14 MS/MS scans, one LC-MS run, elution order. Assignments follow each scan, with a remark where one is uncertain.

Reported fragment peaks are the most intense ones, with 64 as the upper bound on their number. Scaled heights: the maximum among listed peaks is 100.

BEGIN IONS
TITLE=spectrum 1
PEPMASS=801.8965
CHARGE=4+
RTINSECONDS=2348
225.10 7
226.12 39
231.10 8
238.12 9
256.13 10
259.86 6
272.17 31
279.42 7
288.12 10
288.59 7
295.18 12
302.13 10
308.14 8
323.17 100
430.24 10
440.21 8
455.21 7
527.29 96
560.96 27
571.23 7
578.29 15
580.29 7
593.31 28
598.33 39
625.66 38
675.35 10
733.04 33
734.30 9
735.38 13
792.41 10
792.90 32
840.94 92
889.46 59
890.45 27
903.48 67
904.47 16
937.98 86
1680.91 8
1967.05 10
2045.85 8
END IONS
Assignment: YSEATEAPSAPPQPPPPQQQAQPAHAPPSAR isolated at M+1
Estimated probability: 85%
Lower-ranked matches: n/a
Molecular formula: C140H211N41O46 | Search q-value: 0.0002 | Protein: Microtubule associated protein 6 (MAP6, A0ABI7ZTN6) | Protein's organism: Felis catus
Marked peaks: int(PQ) (226.12), int(TE) (231.10), int(APS-H2O) (238.12), int(APS) (256.13), int(SEA) (288.12), int(EAT) (302.13), int(PPQ) (323.17), y4 (430.24), y5 (527.29), y16(3+) (560.96), int(PSAPPQ) (578.29), y17(3+) (593.31), y6 (598.33), y18(3+) (625.66), y21(3+) (733.04), b7-H2O (734.30), y7 (735.38), y15(2+) (792.41), y15(2+) M+1 (792.90), y16(2+) (840.94), y17(2+) (889.46), y9 (903.48), y18(2+) (937.98)

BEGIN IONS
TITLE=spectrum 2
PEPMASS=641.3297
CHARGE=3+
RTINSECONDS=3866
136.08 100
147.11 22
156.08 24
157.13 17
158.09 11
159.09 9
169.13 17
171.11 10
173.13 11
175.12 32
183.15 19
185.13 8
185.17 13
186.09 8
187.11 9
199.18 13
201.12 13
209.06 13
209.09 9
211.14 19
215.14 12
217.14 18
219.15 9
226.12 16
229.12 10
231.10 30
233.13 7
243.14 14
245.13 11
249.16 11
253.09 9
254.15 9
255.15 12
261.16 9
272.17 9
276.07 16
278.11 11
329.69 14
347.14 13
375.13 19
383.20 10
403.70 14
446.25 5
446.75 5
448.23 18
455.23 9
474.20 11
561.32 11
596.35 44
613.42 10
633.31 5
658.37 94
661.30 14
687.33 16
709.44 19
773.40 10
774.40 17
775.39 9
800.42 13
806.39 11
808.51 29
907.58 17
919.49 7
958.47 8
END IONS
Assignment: NKTEVDIYNADPLIC(+57.02)R isolated at M+1
Estimated probability: 99%
Lower-ranked matches: n/a
Molecular formula: C82H133N23O28S | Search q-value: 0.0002 | Protein: Serine aminopeptidase S33 domain-containing protein (MGLL, A0ABI7WSU9) | Protein's organism: Felis catus
Marked peaks: imm Y (136.08), y1-NH3 (158.09), y1 (175.12), b2-NH3 (226.12), b2 (243.14), y5(2+) (329.69), y3 (448.23), b4-H2O (455.23), y4 (561.32), y5 (658.37), b6 (687.33), y6 (773.40), b7 (800.42), y8 (958.47)

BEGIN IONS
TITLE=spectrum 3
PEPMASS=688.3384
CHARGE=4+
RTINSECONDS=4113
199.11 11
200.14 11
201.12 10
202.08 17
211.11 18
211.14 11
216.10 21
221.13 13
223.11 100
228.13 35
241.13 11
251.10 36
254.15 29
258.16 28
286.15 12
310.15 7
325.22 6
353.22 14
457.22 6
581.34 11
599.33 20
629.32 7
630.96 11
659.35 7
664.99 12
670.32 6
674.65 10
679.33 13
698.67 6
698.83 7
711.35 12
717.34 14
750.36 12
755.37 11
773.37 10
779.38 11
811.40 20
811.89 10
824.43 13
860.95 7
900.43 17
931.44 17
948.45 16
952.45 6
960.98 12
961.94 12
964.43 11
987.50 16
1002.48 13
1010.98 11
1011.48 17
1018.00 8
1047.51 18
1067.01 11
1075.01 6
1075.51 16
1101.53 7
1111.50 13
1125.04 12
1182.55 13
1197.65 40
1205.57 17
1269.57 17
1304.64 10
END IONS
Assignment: SYYSVQTAEWQ(+0.98)AHPLYGSHTGLPR isolated at M+1
Estimated probability: 55%
Lower-ranked matches: SYYSVQTAEWQAHPLYGSHTGLPR isolated at M+2 - 10%
Either deamidation, or the instrument picked a heavier isotope.
Marked peaks (top candidate): a2 (223.11), b2 (251.10), y11(2+) (599.33), y12-NH3(2+) (659.35), y18(3+) (674.65), y19(3+) (717.34), y20(3+) (750.36), y21(3+) (779.38), y8 (824.43), y15(2+) (860.95), y17-NH3(2+) (952.45), y17(2+) (960.98), y9 (987.50), y18-H2O(2+) (1002.48), y18(2+) (1011.48), y19-NH3(2+) (1067.01), y19(2+) (1075.51), y20(2+) (1125.04), y11 (1197.65)

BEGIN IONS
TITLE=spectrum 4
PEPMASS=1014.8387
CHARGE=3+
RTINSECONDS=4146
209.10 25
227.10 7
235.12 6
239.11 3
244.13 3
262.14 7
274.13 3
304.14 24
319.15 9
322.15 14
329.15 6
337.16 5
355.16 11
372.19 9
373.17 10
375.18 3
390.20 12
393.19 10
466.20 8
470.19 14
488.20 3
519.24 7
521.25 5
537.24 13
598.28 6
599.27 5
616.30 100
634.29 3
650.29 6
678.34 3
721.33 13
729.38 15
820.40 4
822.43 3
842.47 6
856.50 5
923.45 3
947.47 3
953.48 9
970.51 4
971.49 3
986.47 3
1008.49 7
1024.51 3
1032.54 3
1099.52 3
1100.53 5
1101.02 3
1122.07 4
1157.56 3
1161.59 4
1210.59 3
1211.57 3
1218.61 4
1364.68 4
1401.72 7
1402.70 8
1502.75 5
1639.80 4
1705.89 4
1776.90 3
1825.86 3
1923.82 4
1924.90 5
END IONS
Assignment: SPHAQEAPVSIVGEHTGC(+57.02)TIQLLPEQDK isolated at M+1
Estimated probability: 99%
Lower-ranked matches: n/a
Molecular formula: C130H209N37O45S | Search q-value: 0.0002 | Protein: Microtubule associated protein 1A (MAP1A, A0ABI7Z5R3) | Protein's organism: Felis catus
Marked peaks: int(HA) (209.10), int(PE) (227.10), int(PH) (235.12), int(HT) (239.11), y2-H2O (244.13), y2 (262.14), b3-H2O (304.14), b3 (322.15), int(AQE) (329.15), int(HAQ) (337.16), int(PEQ) (355.16), y3-H2O (372.19), y3-NH3 (373.17), b4-H2O (375.18), y3 (390.20), b4 (393.19), int(HAQE) (466.20), int(PEQD) (470.19), y4 (519.24), b5 (521.25), y5-H2O (598.28), y5-NH3 (599.27), y5 (616.30), int(PHAQEA) (634.29), b6 (650.29), b7 (721.33), y6 (729.38), y14(2+) (820.40), y7 (842.47), y8-NH3 (953.48), y8 (970.51), b10-H2O (986.47), parent-H2O(3+) (1008.49), b21(2+) (1100.53), y12 (1401.72), b14 (1402.70), y13 (1502.75), y14 (1639.80), y16 (1825.86)

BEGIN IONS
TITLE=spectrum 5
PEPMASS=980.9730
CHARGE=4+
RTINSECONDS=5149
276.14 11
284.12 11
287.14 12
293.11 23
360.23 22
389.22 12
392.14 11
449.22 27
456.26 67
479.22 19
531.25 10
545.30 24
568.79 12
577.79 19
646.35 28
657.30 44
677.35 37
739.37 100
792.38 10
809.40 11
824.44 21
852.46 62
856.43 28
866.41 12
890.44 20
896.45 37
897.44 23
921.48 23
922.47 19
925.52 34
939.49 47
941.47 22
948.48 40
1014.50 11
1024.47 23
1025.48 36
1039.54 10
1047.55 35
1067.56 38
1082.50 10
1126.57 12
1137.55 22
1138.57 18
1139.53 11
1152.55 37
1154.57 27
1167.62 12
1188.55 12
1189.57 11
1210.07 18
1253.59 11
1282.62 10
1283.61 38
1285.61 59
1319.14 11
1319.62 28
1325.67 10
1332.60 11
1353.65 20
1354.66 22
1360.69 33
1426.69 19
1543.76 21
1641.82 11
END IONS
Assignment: DLARPGEISQSQ(+0.98)AFDFEFTHVEKPYESYTGQNVK isolated at M+2
Estimated probability: 65%
Lower-ranked matches: DLARPGEISQSQAFDFEFTHVEKPYESYTGQNVK isolated at M+3 - 25%
Either deamidation, or the instrument picked a heavier isotope.
Protein: VPS26, retromer complex component B (VPS26B, A0ABI7XB59) | Protein's organism: Felis catus
Marked peaks (top candidate): int(PGE) (284.12), int(TGQ) (287.14), int(YE) (293.11), y3 (360.23), int(KPY) (389.22), int(DFE) (392.14), b4 (456.26), y5 (545.30), b11-H2O(2+) (568.79), b11(2+) (577.79), y6 (646.35), b7 (739.37), y7-NH3 (792.38), y7 (809.40), b8 (852.46), y8 (896.45), b9-H2O (921.48), b9-NH3 (922.47), b9 (939.49), y9 (1025.48), b10 (1067.56), b11-NH3 (1137.55), b20(2+) (1139.53), b11 (1154.57), y10 (1188.55), b22(2+) (1253.59), b12 (1283.61), y11 (1285.61), b13 (1354.66), y14 (1641.82)

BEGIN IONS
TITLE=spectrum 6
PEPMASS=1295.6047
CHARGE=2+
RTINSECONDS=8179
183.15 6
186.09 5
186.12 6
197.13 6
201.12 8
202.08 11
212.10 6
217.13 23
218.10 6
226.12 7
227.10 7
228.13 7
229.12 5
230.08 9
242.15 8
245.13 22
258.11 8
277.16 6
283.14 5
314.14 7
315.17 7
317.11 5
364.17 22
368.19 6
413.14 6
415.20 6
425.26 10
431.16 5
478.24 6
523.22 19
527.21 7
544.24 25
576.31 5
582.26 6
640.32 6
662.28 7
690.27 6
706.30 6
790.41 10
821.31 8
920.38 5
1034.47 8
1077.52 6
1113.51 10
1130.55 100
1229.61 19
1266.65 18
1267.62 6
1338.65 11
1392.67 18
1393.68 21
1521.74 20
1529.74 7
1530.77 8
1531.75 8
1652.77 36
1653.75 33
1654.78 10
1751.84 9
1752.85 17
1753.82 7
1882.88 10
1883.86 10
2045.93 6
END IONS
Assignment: EREQ(+0.98)PPRFAQPGSFEYEYAMR isolated at M+1
Estimated probability: 45%
Lower-ranked matches: EREQPPRFAQPGSFEYEYAMR isolated at M+2 - 10%
Either deamidation, or the instrument picked a heavier isotope.
Marked peaks (top candidate): b3 (415.20), b4-NH3 (527.21), b4 (544.24), y17 (2045.93)

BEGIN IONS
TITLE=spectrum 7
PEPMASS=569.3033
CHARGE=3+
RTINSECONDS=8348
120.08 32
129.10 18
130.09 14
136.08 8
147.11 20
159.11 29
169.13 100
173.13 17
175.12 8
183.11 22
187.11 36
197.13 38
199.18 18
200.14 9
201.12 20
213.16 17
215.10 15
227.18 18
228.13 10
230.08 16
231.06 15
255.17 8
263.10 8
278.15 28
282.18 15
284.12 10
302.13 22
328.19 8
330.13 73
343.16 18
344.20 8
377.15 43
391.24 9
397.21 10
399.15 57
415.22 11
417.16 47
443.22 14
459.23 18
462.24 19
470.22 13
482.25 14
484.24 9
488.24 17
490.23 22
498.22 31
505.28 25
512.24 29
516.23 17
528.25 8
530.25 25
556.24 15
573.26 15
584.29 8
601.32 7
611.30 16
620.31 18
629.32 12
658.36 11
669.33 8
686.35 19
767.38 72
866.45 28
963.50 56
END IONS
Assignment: ISVDDVLPVFDNLMK isolated at M+1
Estimated probability: 99%
Lower-ranked matches: n/a
Molecular formula: C77H125N17O24S | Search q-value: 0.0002
Marked peaks: imm F (120.08), y1-H2O (129.10), y1-NH3 (130.09), y1 (147.11), a2 (173.13), b2-H2O (183.11), b2 (201.12), y2 (278.15), b3-H2O (282.18), int(SVD-H2O) (284.12), int(SVD) (302.13), int(DVL) (328.19), int(VDD) (330.13), int(DNL) (343.16), int(PVF) (344.20), int(FDN) (377.15), y3 (391.24), b4-H2O (397.21), b4 (415.22), int(SVDD) (417.16), int(DDVL) (443.22), int(PVFD) (459.23), y8(2+) (482.25), int(FDNL) (490.23), y4 (505.28), b5-H2O (512.24), b5 (530.25), int(PVFDN) (573.26), b6-H2O (611.30), y5 (620.31), b6 (629.32), int(PVFDNL) (686.35), y6 (767.38), y7 (866.45), y8 (963.50)

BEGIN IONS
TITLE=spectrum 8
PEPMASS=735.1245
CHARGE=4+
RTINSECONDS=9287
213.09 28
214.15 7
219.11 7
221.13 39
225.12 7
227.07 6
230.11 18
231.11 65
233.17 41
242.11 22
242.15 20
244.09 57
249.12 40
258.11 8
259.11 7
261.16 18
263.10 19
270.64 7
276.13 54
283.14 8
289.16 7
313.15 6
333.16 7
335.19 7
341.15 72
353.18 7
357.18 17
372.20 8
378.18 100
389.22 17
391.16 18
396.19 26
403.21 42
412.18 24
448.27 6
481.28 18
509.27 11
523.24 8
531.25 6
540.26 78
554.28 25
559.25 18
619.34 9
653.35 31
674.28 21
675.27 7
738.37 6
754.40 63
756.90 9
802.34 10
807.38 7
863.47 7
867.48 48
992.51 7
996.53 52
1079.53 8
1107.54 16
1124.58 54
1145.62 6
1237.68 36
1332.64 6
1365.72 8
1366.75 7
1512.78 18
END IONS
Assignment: FTFIPDQAFDQLFQLQEITLHNNR isolated at M+2
Estimated probability: 80%
Lower-ranked matches: FTFIPDQ(+0.98)AFDQLFQLQEITLHNNR isolated at M+1 - 10%; FTFIPDQAFDQ(+0.98)LFQLQEITLHNNR isolated at M+1 - 5%
Either deamidation, or the instrument picked a heavier isotope.
Protein: LRRNT domain-containing protein (OMG, A0ABI7Z744) | Protein's organism: Felis catus
Marked peaks (top candidate): int(PD) (213.09), int(QL-CO) (214.15), int(AF) (219.11), a2 (221.13), int(QE-CO) (230.11), b2-H2O (231.11), int(FI-CO) (233.17), int(QL) (242.15), int(DQ) (244.09), b2 (249.12), int(QE) (258.11), int(FI) (261.16), int(FD) (263.10), y4(2+) (270.64), int(FQ) (276.13), y2 (289.16), int(PDQ) (341.15), int(DQL) (357.18), b3-H2O (378.18), int(QLF) (389.22), b3 (396.19), y3 (403.21), int(PDQA) (412.18), a4 (481.28), b4 (509.27), y4-NH3 (523.24), y4 (540.26), y9-NH3(2+) (554.28), int(PDQAF) (559.25), y10(2+) (619.34), y5 (653.35), int(PDQAFD) (674.28), y6 (754.40), y12(2+) (756.90), y7 (867.48), y8 (996.53), y9-NH3 (1107.54), y9 (1124.58), y10 (1237.68), y11 (1365.72), y12 (1512.78)

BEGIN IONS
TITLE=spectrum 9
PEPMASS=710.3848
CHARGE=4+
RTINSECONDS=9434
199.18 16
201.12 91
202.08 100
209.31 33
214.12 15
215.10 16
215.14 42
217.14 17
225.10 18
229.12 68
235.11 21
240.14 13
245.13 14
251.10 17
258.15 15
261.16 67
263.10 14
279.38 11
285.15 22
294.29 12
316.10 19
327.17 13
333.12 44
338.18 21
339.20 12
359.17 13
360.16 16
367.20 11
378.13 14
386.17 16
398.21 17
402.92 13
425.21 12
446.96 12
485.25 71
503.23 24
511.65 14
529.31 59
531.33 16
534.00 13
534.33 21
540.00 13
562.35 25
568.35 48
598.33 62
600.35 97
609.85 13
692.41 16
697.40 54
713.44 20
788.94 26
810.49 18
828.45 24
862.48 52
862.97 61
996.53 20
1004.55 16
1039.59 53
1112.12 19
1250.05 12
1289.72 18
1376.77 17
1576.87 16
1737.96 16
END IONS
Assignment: GISNMLDVNGLFSLSHITQLVLSHNK isolated at M+1
Estimated probability: 90%
Lower-ranked matches: GISNMLDVN(+0.98)GLFSLSHITQLVLSHNK - 5%
Either deamidation, or the instrument picked a heavier isotope.
Molecular formula: C125H205N35O38S | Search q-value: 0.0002 | Protein: Disease resistance R13L4/SHOC-2-like LRR domain-containing protein (RSU1, A0ABI7YT75) | Protein's organism: Felis catus
Marked peaks (top candidate): b3-H2O (240.14), b3 (258.15), y2 (261.16), int(NGL) (285.15), int(SNM) (333.12), int(LSH) (338.18), int(NML) (359.17), int(MLD) (360.16), int(DVNG) (386.17), y3 (398.21), y4 (485.25), b5 (503.23), y5 (598.33), y6 (697.40), y14(2+) (788.94), y7 (810.49), y15(2+) (862.48), y15(2+) M+1 (862.97), y18(2+) (1004.55), y9 (1039.59), y11 (1289.72), y12 (1376.77), y14 (1576.87)

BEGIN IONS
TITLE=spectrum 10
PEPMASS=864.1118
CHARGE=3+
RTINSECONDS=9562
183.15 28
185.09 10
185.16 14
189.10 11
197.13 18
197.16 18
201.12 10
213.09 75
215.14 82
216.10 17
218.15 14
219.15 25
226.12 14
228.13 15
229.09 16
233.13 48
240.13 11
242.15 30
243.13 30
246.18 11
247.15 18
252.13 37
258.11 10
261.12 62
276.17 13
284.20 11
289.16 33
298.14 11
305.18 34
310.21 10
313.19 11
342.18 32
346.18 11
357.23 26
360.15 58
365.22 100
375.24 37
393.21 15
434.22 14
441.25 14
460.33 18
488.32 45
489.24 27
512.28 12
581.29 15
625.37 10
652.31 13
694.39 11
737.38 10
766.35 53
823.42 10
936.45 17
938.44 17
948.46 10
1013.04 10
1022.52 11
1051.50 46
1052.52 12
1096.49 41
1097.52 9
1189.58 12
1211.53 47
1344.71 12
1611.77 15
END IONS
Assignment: IGIAAQALGISQAALDC(+57.02)AVNYAENR isolated at M+1
Estimated probability: 85%
Lower-ranked matches: n/a
Molecular formula: C110H181N33O37S | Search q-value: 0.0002 | Protein: short-chain acyl-CoA dehydrogenase (ACADS, A0ABI7YVI9) | Protein's organism: Felis catus
Marked peaks: b3 (284.20), y2 (289.16), y4 (489.24), b7 (625.37), y5 (652.31), y6 (766.35), y8 (936.45), y9 (1096.49), y10 (1211.53)

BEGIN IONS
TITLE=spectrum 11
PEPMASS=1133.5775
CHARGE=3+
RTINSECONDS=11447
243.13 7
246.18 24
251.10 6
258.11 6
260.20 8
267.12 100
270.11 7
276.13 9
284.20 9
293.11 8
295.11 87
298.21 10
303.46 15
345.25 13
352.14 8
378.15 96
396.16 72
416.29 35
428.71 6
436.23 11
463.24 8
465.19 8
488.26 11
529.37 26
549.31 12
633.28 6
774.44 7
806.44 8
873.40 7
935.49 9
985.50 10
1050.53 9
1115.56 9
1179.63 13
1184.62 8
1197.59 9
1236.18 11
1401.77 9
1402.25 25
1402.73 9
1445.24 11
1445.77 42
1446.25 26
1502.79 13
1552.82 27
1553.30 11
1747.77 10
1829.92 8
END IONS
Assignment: YMTISGFQIEETIDRETSGN(+0.98)LEQLLLAVVK
Estimated probability: 50%
Lower-ranked matches: YMTISGFQIEETIDRETSGNLEQ(+0.98)LLLAVVK - 30%
The fragments leave the site open.
Marked peaks (top candidate): int(IE) (243.13), y2 (246.18), int(EQ) (258.11), a2 (267.12), int(FQ) (276.13), int(LAV) (284.20), b2 (295.11), int(LLA) (298.21), y3 (345.25), b3-H2O (378.15), b3 (396.16), y4 (416.29), y5 (529.37), y21(2+) (1179.63), y22(2+) (1236.18), y25(2+) (1402.25), y26(2+) (1445.77), y28(2+) (1552.82)

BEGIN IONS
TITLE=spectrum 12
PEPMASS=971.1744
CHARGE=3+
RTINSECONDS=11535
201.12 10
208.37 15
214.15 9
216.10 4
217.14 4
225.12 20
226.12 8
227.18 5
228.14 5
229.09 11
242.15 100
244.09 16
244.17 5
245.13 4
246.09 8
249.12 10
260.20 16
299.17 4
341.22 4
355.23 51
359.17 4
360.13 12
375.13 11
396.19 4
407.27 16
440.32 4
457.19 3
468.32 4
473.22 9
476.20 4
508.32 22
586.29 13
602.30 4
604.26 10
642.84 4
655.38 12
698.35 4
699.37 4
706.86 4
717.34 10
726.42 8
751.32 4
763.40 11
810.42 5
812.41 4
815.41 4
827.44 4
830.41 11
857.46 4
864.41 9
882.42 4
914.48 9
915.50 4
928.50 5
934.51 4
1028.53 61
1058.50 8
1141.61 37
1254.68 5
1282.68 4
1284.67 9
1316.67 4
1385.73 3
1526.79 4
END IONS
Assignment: IQLINNMLDKVNEMIIGGGMAFTFLK isolated at M+1
Estimated probability: 20%
Lower-ranked matches: IQLINN(+0.98)MLDKVNEMIIGGGMAFTFLK - 20%; IQLINNMLDKVN(+0.98)EMIIGGGMAFTFLK - 20%; IQLIN(+0.98)NMLDKVNEMIIGGGMAFTFLK - 20%
Marked peaks (top candidate): a2 (214.15), int(NE-CO) (216.10), int(ML-CO) (217.14), b2-NH3 (225.12), int(LI) (227.18), int(IN) (228.14), int(NN) (229.09), b2 (242.15), int(NE) (244.09), int(ML) (245.13), int(NM) (246.09), int(FT) (249.12), y2 (260.20), int(LIN) (341.22), b3 (355.23), int(NML) (359.17), int(NNM) (360.13), int(NEM) (375.13), int(FTF) (396.19), y3 (407.27), a4 (440.32), b4 (468.32), int(INNM) (473.22), y4 (508.32), y5 (655.38), y6 (726.42), b13(2+) (763.40), b7-NH3 (810.42), b7 (827.44), y7 (857.46), y8 (914.48), y17(2+) (928.50), y10 (1028.53), y11 (1141.61), y12 (1254.68), y13 (1385.73)

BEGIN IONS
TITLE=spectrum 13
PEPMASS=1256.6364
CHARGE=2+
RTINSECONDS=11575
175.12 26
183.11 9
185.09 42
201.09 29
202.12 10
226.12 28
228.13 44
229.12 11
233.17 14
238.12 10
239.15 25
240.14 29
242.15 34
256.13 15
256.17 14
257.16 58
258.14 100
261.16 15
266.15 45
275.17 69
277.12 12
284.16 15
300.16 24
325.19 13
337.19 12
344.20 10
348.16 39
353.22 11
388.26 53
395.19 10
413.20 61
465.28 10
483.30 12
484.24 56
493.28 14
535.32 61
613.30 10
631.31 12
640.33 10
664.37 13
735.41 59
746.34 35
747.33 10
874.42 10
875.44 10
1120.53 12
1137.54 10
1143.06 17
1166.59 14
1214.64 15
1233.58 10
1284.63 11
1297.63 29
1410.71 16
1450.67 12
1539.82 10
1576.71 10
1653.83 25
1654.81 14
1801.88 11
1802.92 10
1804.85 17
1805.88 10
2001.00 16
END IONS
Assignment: GVAPSVEAFDKLMNSMVAEFLQK isolated at M+1
Estimated probability: 99%
Lower-ranked matches: n/a
Molecular formula: C112H179N27O34S2 | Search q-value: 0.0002 | Protein: Adenylyl cyclase-associated protein (CAP2, A0ABI7YY55) | Protein's organism: Felis catus
Marked peaks: b3 (228.13), int(APS-H2O) (238.12), int(APS) (256.13), y2-H2O (257.16), y2-NH3 (258.14), int(PSV-H2O) (266.15), y2 (275.17), int(PSV) (284.16), int(VEA) (300.16), b4 (325.19), int(EAF) (348.16), y3 (388.26), int(PSVE) (413.20), int(PSVEA) (484.24), b6-H2O (493.28), y4 (535.32), int(PSVEAF) (631.31), b7 (640.33), y5 (664.37), y6 (735.41), y10 (1166.59), b12 (1214.64), y11 (1297.63), y12 (1410.71), y14 (1653.83), y17 (2001.00)

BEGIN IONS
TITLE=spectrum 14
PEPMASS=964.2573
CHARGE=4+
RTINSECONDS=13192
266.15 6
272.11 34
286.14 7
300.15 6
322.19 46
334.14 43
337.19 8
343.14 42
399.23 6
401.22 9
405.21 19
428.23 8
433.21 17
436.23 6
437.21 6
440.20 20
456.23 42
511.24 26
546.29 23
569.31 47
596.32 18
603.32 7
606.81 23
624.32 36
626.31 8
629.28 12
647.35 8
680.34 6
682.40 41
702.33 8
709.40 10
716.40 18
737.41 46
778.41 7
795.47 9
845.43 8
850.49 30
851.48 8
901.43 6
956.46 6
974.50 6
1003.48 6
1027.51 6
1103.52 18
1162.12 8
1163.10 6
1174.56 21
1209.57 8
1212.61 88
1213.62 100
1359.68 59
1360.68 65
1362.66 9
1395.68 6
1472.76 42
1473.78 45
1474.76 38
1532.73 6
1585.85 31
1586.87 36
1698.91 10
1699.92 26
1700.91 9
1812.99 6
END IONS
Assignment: not identified

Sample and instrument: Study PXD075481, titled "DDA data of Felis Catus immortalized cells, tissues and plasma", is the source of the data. Biological source: Felis catus. Recorded for this sample: material: brain tissue; health: healthy. Protease for the digest: trypsin. Acquired on Q Exactive HF with HCD.